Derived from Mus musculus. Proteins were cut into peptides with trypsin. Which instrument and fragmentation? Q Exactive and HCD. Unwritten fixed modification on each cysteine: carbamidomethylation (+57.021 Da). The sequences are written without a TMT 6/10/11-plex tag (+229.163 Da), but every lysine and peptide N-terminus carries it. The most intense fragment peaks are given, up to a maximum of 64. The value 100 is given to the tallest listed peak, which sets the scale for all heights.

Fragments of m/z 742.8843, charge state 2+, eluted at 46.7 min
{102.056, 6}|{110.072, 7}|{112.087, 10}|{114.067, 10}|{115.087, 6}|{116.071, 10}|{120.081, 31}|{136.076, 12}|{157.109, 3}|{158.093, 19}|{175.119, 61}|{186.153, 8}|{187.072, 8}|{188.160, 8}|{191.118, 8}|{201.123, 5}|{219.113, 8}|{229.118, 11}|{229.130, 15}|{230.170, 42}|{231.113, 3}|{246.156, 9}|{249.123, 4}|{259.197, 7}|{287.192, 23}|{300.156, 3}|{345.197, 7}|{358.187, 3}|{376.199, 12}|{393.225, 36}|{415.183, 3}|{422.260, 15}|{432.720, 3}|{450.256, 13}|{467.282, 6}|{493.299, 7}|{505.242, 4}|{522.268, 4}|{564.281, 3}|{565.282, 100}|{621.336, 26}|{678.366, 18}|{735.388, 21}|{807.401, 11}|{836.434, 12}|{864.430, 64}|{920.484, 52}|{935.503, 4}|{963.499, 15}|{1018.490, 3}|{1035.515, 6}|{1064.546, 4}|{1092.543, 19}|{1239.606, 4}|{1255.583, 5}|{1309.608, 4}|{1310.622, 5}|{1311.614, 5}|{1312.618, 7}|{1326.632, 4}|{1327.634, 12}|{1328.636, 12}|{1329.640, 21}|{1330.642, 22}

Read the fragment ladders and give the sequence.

Since the precursor at m/z 742.8843 has charge 2+, its neutral mass is 1483.754 Da.

For the y series, read from the C-terminus and start from water plus a proton (19.018):
y1 175.119: +156.101 = R
y2 246.156: +71.037 = A
y3 393.225: +147.069 = F
y4 522.268: +129.043 = E
y5 621.336: +99.068 = V
y 807.401: +186.065 = a gap that fits W, or A + D, or E + G (order open)
y 920.484: +113.083 = L/I
y 1035.515: +115.031 = D
MH+ - last y ion: 449.25 = a gap that fits G + Y, after taking off the terminal +229.16 (order open)

The b-ion series, read from the N-terminus, with a start of 1.007 (one proton):
b1 287.192: +286.185 = G with the terminal +229.16
b2 450.256: +163.064 = Y
b3 565.282: +115.026 = D
b4 678.366: +113.084 = L/I
b5 735.388: +57.022 = G
b6 864.430: +129.042 = E
b7 963.499: +99.069 = V
b8 1092.543: +129.044 = E
b9 1239.606: +147.063 = F
From the final b ion to the whole peptide (MH+ minus water): 227.14 = a gap that fits A + R, or L/I + N, or Q + V (order open)

Peptide matched to the spectrum: GYDLGEVEFAR, computed mass 1483.751 Da. Caveat: nothing in these steps tells L from I.

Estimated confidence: almost certain
Annotation: immonium E at 102.056; immonium R-NH3 at 112.087; immonium F at 120.081; immonium Y at 136.076; y1-H2O at 157.109; y1-NH3 at 158.093; y1 at 175.119; internal-GE at 187.072; internal-FA-CO at 191.118; internal-DL-CO at 201.123; internal-FA at 219.113; internal-DL at 229.118; y2-NH3 at 229.130; whole tag at 230.170; y2 at 246.156; a1 at 259.197; b1 at 287.192; internal-LGE at 300.156; y3-NH3 at 376.199; y3 at 393.225; internal-DLGE at 415.183; a2 at 422.260; b2 at 450.256; y4-NH3 at 505.242; y4 at 522.268; b3 at 565.282; y5 at 621.336; b4 at 678.366; b5 at 735.388; y7 at 807.401; a6 at 836.434; b6 at 864.430; y8 at 920.484; a7 at 935.503; b7 at 963.499; y9-NH3 at 1018.490; y9 at 1035.515; a8 at 1064.546; b8 at 1092.543; b9 at 1239.606